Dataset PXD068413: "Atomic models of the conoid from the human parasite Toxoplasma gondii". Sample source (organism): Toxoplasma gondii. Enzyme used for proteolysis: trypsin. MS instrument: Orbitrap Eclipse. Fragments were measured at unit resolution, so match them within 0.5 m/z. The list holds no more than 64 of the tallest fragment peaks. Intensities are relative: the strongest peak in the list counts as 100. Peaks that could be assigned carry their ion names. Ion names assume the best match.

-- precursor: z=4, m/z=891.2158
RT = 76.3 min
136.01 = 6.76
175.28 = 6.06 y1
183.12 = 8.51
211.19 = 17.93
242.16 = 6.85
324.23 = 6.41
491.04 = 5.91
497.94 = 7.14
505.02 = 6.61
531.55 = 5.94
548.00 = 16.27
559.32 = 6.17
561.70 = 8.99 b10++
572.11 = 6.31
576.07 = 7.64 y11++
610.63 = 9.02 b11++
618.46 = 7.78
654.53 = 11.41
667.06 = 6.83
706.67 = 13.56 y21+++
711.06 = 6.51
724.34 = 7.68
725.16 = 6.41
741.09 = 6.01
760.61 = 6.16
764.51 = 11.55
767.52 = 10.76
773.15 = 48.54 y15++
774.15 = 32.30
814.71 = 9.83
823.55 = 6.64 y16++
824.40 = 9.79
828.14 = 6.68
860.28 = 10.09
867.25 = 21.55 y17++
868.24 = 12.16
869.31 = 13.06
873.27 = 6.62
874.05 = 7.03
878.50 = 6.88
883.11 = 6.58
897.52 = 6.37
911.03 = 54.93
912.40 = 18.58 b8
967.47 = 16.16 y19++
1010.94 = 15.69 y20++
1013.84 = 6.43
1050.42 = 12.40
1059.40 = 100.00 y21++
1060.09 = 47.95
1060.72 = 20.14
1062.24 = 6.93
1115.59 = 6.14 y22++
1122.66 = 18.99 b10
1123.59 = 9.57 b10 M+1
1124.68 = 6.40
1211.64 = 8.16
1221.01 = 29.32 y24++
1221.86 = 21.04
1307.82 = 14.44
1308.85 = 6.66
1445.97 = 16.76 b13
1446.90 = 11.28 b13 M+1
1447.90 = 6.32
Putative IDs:
* YAQSNPHNPIPLLPSLSSTPPAEAPSPELGARPR (fairly high, 90%)
Chemical formula: C158H249N45O49
Calculated monoisotopic mass: 3560.8376 Da
Bonds covered: 12 of 33
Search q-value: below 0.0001
Protein: Transmembrane protein (TGME49_288840, S8EZT3)
Protein positions: 240-273
Measured neutral mass: 3560.834 Da